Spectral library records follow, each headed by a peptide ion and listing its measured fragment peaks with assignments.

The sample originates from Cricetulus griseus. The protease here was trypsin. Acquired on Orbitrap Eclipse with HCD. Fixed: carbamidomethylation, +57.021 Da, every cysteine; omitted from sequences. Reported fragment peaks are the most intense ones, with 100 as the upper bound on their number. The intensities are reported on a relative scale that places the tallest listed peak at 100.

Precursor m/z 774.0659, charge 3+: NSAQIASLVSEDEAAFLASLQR
159.091 <4%>
174.087 <5%> a2+
175.119 <26%> y1+
181.620 <5%>
181.629 <16%>
183.149 <3%>
185.165 <4%>
199.071 <5%> int. SE-H2O
199.180 <6%>
201.123 <6%> int. SL
202.082 <14%> b2+
217.082 <9%> int. SE
219.113 <5%> int. AF
233.165 <9%> int. FL-CO
242.150 <8%> int. QI
245.077 <13%> int. ED
254.149 <6%>
261.160 <7%> int. FL
273.119 <10%> b3+
276.166 <7%>
286.152 <4%> y2-NH3+
287.135 <4%> int. SAQ
290.148 <5%> int. AAF
300.191 <3%> int. SLV
303.177 <15%> y2+
316.114 <9%> int. DEA
332.108 <10%> int. SED
371.229 <4%> int. ASLV
400.219 <3%> int. SAQI
401.178 <25%> b4+
416.262 <17%> y3+
431.177 <4%> int. VSED
455.227 <4%>
461.151 <8%> int. SEDE
469.237 <4%>
471.259 <4%>
485.757 <5%>
486.265 <9%> y4-NH3+
497.235 <7%> b5-NH3+
503.294 <74%> y4+
514.181 <5%>
514.262 <27%> b5+
532.188 <10%>
557.305 <7%> y5-NH3+
560.221 <5%>
567.287 <5%> b6-H2O+
568.276 <7%> b6-NH3+
574.331 <100%> y5+
585.216 <5%>
585.300 <15%> b6+
603.225 <4%>
654.319 <6%> b7-H2O+
672.331 <11%> b7+
672.820 <7%>
683.355 <3%>
687.415 <76%> y6+
687.483 <5%>
696.371 <4%>
699.328 <4%>
708.336 <11%>
727.947 <3%>
743.857 <7%>
744.348 <4%>
750.297 <3%>
750.382 <5%>
760.336 <4%>
767.405 <15%> b8-H2O+
768.396 <7%> y14++
785.417 <15%> b8+
817.459 <3%> y7-NH3+
820.433 <4%>
821.437 <4%>
831.369 <6%>
834.484 <81%> y7+
866.474 <8%> b9-H2O+
867.424 <4%>
884.396 <4%>
884.486 <32%> b9+
902.410 <8%>
905.522 <61%> y8+
966.485 <4%>
971.513 <5%> b10+
973.449 <6%>
976.558 <32%> y9+
984.502 <5%>
1055.009 <4%>
1094.548 <3%>
1105.600 <9%> y10+
1202.611 <3%> y11-H2O+
1215.591 <7%> b12+
1220.630 <15%> y11+
1222.614 <4%>
1344.632 <8%> b13+
1349.674 <6%> y12+
1388.284 <3%>
1418.700 <4%> y13-H2O+
1436.702 <24%> y13+
1468.691 <4%> b15-H2O+
1469.690 <5%> b15-NH3+
1486.710 <10%> b15+
Estimated probability: 0.99

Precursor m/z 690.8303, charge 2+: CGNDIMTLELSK
120.081 <12%>
127.050 <10%>
129.102 <17%> y1-H2O+
130.086 <5%> y1-NH3+
133.043 <20%> a1+
136.076 <15%>
145.043 <2%>
147.113 <13%> y1+
159.092 <3%>
173.129 <2%> int. LS-CO
174.160 <6%>
175.119 <7%>
190.065 <9%> a2+
201.033 <5%>
201.124 <5%> int. LS
215.139 <4%> int. TL
216.135 <4%> y2-H2O+
217.076 <3%>
218.060 <27%> b2+
228.135 <3%>
230.077 <4%> int. ND
233.165 <3%>
234.145 <27%> y2+
237.124 <8%>
240.098 <3%>
243.134 <3%> int. LE
244.166 <7%>
258.109 <3%>
265.119 <5%>
283.145 <21%>
285.156 <4%>
287.081 <2%>
287.099 <4%> int. GND
293.114 <2%>
303.178 <4%>
304.108 <2%> a3+
311.140 <10%>
315.076 <7%> b3-NH3+
332.103 <25%> b3+
343.162 <3%> int. NDI
344.182 <5%> int. TLE
347.230 <26%> y3+
355.162 <3%>
383.157 <2%>
401.125 <2%>
402.109 <4%>
412.092 <3%>
413.077 <3%>
416.262 <3%>
429.119 <10%> b4-H2O+
430.103 <23%> b4-NH3+
440.183 <4%>
447.130 <55%> b4+
457.211 <4%>
457.266 <3%> int. TLEL
458.262 <5%> y4-H2O+
475.222 <7%> int. MTLE
476.272 <26%> y4+
487.299 <8%>
497.183 <2%>
498.166 <3%>
514.204 <3%>
515.193 <21%>
532.220 <17%> a5+
542.204 <4%> b5-H2O+
543.188 <9%> b5-NH3+
560.214 <9%> b5+
568.241 <3%>
570.298 <3%>
588.308 <4%>
589.357 <17%> y5+
598.232 <2%>
615.358 <12%>
619.310 <3%>
667.309 <3%>
672.393 <4%> y6-H2O+
673.314 <5%>
674.231 <3%> b6-NH3+
681.823 <16%> precursor-H2O++
682.321 <17%> precursor-NH3++
704.374 <2%>
714.427 <27%>
757.264 <3%>
762.414 <3%>
775.280 <2%> b7-NH3+
803.434 <6%> y7-H2O+
813.495 <15%>
821.445 <100%> y7+
830.444 <4%>
831.433 <5%>
934.529 <34%> y8+
941.554 <12%>
1002.501 <3%>
1017.413 <3%> b9-NH3+
1049.556 <29%> y9+
1070.596 <15%>
1146.569 <3%> y10-NH3+
1163.598 <22%> y10+
1220.620 <13%> y11+
1231.589 <3%>
Estimated probability: 0.99

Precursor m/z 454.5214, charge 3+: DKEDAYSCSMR
119.049 <4%>
120.081 <4%>
129.102 <23%>
130.086 <3%>
133.043 <6%> Imm-C(cam)
136.076 <100%> Imm-Y
136.081 <2%>
147.113 <5%>
158.093 <3%> y1-NH3+
159.077 <2%>
175.119 <18%> y1+
181.625 <3%>
189.087 <2%>
191.085 <2%> int. SM-CO
191.118 <2%>
199.072 <2%>
209.093 <4%>
213.033 <2%>
217.082 <2%> int. ED-CO
219.080 <2%> int. SM
220.075 <2%> int. SC-CO
223.108 <3%> int. YS-CO
226.119 <8%> b2-H2O+
240.135 <2%>
244.093 <2%>
244.130 <6%> b2+
245.077 <3%> int. ED
248.070 <5%> int. SC
251.103 <2%> int. YS
266.123 <4%>
268.110 <2%> y4-H2O++
277.115 <8%> y4++
288.204 <2%>
289.133 <4%> y2-NH3+
298.104 <2%> int. EDA-H2O
304.162 <2%>
306.160 <10%> y2+
315.167 <2%>
316.115 <5%> int. EDA
320.631 <5%> y5++
325.146 <2%>
335.103 <2%> int. SCS
338.651 <2%>
339.143 <2%>
347.656 <5%>
355.162 <5%> b3-H2O+
373.173 <6%> b3+
375.182 <2%> y3-H2O+
376.166 <4%> y3-NH3+
381.178 <2%>
393.161 <3%> y6-H2O++
393.192 <54%> y3+
399.189 <2%>
403.176 <3%>
404.677 <2%>
405.171 <3%> b7++
410.176 <2%>
417.247 <2%>
426.199 <2%>
428.677 <2%> y7-H2O++
430.194 <3%>
442.195 <2%>
442.513 <2%>
444.208 <7%> int. KEDA
448.517 <5%> precursor-H2O+++
470.189 <3%> b4-H2O+
472.204 <7%>
488.200 <12%> b4+
503.331 <3%>
529.335 <2%>
531.240 <5%> a5+
535.212 <2%> y4-H2O+
536.197 <5%> y4-NH3+
541.227 <8%> b5-H2O+
541.707 <2%>
542.213 <4%> b5-NH3+
549.247 <2%>
553.223 <58%> y4+
559.237 <47%> b5+
573.828 <2%>
574.330 <2%>
606.240 <4%>
617.259 <2%>
617.327 <2%>
622.245 <8%> y5-H2O+
623.235 <3%> y5-NH3+
631.341 <4%>
635.267 <2%>
640.255 <94%> y5+
650.240 <3%>
689.401 <2%>
694.304 <3%> a6+
701.419 <2%>
704.289 <3%> b6-H2O+
722.300 <13%> b6+
785.308 <4%> y6-H2O+
791.321 <2%> b7-H2O+
803.318 <6%> y6+
809.333 <2%> b7+
905.468 <2%>
Estimated probability: 0.99

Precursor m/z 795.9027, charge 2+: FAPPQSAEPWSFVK
147.113 <3%> y1+
191.118 <1%> a2+
219.113 <2%> b2+
226.119 <2%> int. PQ
246.181 <2%> y2+
323.172 <2%> int. PPQ
393.251 <1%> y3+
480.283 <1%> y4+
580.792 <1%> y10-H2O++
610.285 <4%> int. PPQSAE
638.324 <10%> y11++
671.385 <2%>
677.845 <2%> y12-H2O++
686.850 <100%> y12++
763.415 <5%> y6+
834.448 <1%>
892.459 <1%> y7+
962.440 <2%>
963.493 <1%> y8+
980.449 <2%>
1050.528 <5%> y9+
1127.517 <3%>
1178.587 <2%> y10+
1226.586 <2%>
1275.639 <9%> y11+
1372.693 <2%> y12+
Estimated probability: 0.99

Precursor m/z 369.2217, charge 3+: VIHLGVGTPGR
110.072 <23%> Imm-H
112.087 <2%> Imm-R-NH3
113.071 <4%>
116.071 <2%>
120.081 <13%>
129.102 <9%> int. GV-CO
130.086 <2%>
131.082 <5%> int. GT-CO
136.076 <8%>
138.066 <2%>
147.113 <3%>
155.082 <3%> int. PG
157.097 <1%> int. GV
158.093 <4%> y1-NH3+
159.077 <3%> int. GT
165.101 <37%> y3++
166.061 <4%>
167.056 <1%>
171.113 <1%> int. LG
172.108 <4%>
173.129 <4%>
175.119 <29%> y1+
178.108 <3%>
178.134 <2%>
185.165 <14%> a2+
199.181 <2%>
204.604 <1%>
207.113 <2%> y4-NH3++
213.160 <2%> b2+
215.114 <4%> y2-NH3+
215.625 <1%> y4++
223.156 <15%> int. IH-CO
232.141 <24%> y2+
234.124 <4%>
235.130 <8%> y5-H2O++
246.669 <2%>
249.160 <2%>
251.151 <29%> int. IH
259.659 <1%>
260.157 <3%>
260.197 <1%>
269.161 <3%>
279.146 <3%>
290.162 <5%>
292.500 <11%>
296.203 <10%>
299.062 <2%>
308.172 <8%> int. HLG
308.683 <2%>
311.183 <3%> y3-H2O+
312.167 <14%> y3-NH3+
327.079 <3%>
329.194 <100%> y3+
332.209 <4%> b3-H2O+
336.167 <3%>
350.219 <31%> b3+
358.210 <2%>
362.220 <2%>
364.235 <5%> int. IHL
366.233 <2%>
379.246 <5%>
386.216 <2%>
392.230 <2%>
404.267 <2%>
407.241 <9%> int. HLGV
421.257 <5%> int. IHLG
429.242 <1%>
430.242 <5%> y4+
435.309 <2%> a4+
438.247 <7%> y9-H2O++
443.237 <3%>
447.252 <2%> y9++
449.252 <7%>
452.226 <2%>
460.288 <2%>
463.304 <6%> b4+
464.262 <4%>
469.253 <17%> y5-H2O+
487.263 <18%> y5+
492.330 <7%> a5+
506.310 <2%>
518.306 <3%>
519.306 <4%>
520.325 <23%> b5+
538.301 <3%>
547.300 <1%>
563.331 <3%>
568.322 <2%> y6-H2O+
577.347 <4%>
591.399 <3%> a6+
603.348 <1%>
605.342 <4%>
619.394 <6%> b6+
625.343 <20%> y7-H2O+
643.354 <5%> y7+
648.420 <3%> a7+
676.415 <11%> b7+
678.394 <2%>
738.427 <10%> y8-H2O+
756.437 <4%> y8+
Estimated probability: 0.99